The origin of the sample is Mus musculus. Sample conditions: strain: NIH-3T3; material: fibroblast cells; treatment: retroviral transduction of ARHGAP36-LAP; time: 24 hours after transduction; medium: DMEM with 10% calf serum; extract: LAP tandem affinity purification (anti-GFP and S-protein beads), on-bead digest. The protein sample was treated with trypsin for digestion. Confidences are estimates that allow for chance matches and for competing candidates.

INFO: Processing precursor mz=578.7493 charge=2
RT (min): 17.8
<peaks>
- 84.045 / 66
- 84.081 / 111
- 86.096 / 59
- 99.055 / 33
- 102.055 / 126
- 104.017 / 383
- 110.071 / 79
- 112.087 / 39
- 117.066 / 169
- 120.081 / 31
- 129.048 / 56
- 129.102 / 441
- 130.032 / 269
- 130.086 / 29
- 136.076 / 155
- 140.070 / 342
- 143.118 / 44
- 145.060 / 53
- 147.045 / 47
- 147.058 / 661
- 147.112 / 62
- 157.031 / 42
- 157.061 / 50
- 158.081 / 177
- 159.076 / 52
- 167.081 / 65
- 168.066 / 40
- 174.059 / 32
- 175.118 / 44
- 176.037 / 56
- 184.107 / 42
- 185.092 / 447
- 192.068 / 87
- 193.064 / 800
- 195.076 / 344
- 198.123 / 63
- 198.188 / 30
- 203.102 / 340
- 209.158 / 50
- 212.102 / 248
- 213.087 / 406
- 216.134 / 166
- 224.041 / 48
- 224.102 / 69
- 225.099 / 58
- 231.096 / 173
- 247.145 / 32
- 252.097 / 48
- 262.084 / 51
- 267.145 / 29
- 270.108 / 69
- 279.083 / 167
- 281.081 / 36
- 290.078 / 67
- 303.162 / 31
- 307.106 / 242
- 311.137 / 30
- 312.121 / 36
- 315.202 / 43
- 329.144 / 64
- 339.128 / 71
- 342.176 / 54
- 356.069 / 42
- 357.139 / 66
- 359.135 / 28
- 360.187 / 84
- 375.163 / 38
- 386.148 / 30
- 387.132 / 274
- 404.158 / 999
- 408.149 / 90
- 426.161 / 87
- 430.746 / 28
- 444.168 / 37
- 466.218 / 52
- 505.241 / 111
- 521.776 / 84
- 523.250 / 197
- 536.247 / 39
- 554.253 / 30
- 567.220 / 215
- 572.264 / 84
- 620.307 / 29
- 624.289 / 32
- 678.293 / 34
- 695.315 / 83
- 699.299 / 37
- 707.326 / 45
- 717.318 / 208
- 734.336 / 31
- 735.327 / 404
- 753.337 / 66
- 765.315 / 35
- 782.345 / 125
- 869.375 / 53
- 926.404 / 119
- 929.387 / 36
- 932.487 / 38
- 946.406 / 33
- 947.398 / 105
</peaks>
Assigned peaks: {"immonium E-H2O": 84.045, "immonium K-NH3": 84.081, "a1": 102.055, "GS-CO internal": 117.066, "immonium Y": 136.076, "GS internal": 145.060, "TG internal": 159.076, "PN-CO internal": 184.107, "y1": 193.064, "SK-H2O internal": 198.123, "a2": 203.102, "PN internal": 212.102, "b2-H2O": 213.087, "SK internal": 216.134, "b2": 231.096, "b3-H2O": 270.108, "y2-NH3": 290.078, "y2": 307.106, "b4-H2O": 357.139, "GSSK internal": 360.187, "YPN internal": 375.163, "y3-H2O": 386.148, "y3-NH3": 387.132, "y3": 404.158, "b5-H2O": 444.168, "y4": 567.220, "b6-H2O": 572.264, "y5-NH3": 678.293, "y5": 695.315, "b7-H2O": 735.327, "b7": 753.337, "y6-NH3": 765.315, "y6": 782.345, "y7": 869.375, "y8": 926.404, "b9-NH3": 947.398}
Hits:
1) ETGSSKYPNC(+71.04) [0.99]
Modifications: propionamide on C10 | Calculated mass: 1155.4866 Da | Mass error: -2.2 ppm | Bond coverage: 8 of 9 | Protein: Ribonuclease pancreatic (RNASE1, P61823) | Position in protein: 112-121 | Peptide ends: one end was not made by the enzyme | Order not shown by the fragments: E1-T2